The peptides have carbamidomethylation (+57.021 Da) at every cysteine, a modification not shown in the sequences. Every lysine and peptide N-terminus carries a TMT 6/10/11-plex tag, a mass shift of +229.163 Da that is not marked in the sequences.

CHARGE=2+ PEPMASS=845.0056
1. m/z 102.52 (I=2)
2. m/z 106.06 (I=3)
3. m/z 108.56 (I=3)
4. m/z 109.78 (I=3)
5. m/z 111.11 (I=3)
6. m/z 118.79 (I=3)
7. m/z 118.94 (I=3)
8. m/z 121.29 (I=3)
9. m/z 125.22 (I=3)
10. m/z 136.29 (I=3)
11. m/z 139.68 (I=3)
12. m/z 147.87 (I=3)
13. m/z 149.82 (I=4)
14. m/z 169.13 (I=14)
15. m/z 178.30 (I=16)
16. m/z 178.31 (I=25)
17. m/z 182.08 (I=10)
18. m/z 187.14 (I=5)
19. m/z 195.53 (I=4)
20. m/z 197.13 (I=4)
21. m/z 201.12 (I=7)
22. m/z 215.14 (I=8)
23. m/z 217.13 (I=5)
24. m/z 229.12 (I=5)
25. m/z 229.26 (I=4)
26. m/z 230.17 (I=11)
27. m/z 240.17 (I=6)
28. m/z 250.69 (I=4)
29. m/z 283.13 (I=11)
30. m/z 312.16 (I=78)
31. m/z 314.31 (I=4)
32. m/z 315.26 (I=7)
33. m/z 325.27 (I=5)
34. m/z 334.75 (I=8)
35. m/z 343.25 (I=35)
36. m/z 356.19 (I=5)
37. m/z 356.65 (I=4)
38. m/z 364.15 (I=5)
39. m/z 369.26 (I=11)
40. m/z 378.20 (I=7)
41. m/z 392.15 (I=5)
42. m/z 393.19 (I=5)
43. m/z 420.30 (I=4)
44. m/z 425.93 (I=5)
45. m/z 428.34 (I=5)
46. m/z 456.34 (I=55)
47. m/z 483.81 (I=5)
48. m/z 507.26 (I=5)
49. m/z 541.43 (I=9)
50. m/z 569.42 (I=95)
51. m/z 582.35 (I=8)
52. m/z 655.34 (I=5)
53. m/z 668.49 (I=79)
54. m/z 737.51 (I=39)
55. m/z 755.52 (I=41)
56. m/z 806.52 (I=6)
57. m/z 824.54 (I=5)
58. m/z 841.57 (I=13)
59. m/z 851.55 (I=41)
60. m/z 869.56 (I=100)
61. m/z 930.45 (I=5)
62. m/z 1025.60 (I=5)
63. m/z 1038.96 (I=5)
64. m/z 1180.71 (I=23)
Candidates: {"LLIVSNPVDILTY": 0.99}
Modified residues: only the fixed ones
Elemental formula: C77[13C]4H134N15[15N]O22
Calculated mass: 1687.9963 Da
Matched intensity: 77%
Bonds covered: 9 of 12
From protein: L-lactate dehydrogenase A chain (Ldha, P06151)
Species: Mus musculus
Fragment assignments: y1 = 182.08 | y2 = 283.13 | b1 = 343.25 | b2 = 456.34 | b3 = 569.42 | b4 = 668.49 | b5 = 755.52 | b6 = 869.56 | b9 = 1180.71 | y3-H2O = 378.20 | b5-H2O = 737.51 | b6-H2O = 851.55 | a1 = 315.26 | a2 = 428.34 | a3 = 541.43 | a6 = 841.57 | int. PV-CO = 169.13 | int. LT-CO = 187.14 | int. PV = 197.13 | int. DI-CO = 201.12 | int. LT = 215.14 | int. DI = 229.12 | int. PVD = 312.16 | intact tag = 230.17

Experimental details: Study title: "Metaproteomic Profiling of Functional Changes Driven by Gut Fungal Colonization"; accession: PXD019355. Sample from Mus musculus. The sample: material: jejunal tissue. Enzymatic digestion was performed using trypsin. Peptides were fragmented with HCD and the spectra were recorded on Orbitrap Fusion Lumos.